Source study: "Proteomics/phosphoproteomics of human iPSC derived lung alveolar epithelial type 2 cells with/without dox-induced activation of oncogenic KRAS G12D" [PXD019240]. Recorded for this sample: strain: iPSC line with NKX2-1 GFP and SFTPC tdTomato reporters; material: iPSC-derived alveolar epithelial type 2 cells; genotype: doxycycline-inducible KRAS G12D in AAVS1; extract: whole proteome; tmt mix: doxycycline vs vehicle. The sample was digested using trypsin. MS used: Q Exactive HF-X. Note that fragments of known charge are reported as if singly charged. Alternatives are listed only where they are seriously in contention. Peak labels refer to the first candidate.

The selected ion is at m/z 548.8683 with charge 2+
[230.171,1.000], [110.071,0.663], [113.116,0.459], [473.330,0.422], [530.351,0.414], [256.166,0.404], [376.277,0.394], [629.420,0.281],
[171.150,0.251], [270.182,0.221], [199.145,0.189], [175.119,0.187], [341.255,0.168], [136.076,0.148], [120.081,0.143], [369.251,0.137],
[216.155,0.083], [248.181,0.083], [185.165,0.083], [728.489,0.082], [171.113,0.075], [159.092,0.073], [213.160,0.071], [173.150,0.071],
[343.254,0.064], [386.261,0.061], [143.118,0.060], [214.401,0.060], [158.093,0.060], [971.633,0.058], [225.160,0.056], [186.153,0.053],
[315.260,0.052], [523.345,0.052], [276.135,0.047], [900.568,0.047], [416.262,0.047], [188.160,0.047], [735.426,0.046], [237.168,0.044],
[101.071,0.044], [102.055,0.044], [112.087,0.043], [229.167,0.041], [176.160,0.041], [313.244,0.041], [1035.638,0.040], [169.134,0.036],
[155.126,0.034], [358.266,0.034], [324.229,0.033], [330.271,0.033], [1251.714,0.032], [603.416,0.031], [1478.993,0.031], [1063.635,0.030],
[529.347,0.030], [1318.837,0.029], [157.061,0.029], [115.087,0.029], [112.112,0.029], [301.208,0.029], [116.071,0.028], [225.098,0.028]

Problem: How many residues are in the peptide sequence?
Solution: Peptide length = 9 residues.

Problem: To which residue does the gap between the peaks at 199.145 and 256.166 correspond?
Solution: The spacing of 57.021 matches glycine (G), whose residue mass is 57.021.

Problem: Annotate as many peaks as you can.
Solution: y1 = 376.277, y2 = 473.330, y3 = 530.351, y4 = 629.420, y5 = 728.489, b2 = 199.145, b3 = 256.166, b4 = 369.251, y1-H2O = 358.266, a2 = 171.150, a4 = 341.255, VGL internal = 270.182, cleaved tag = 230.171

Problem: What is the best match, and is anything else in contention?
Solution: VVGLVVGPK[TMT6plex]
Chance of being right: 99%

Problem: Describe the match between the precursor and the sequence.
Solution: Calculation gives m/z 548.8682, hence an error of +0.2 ppm.

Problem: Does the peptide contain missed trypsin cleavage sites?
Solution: No, none.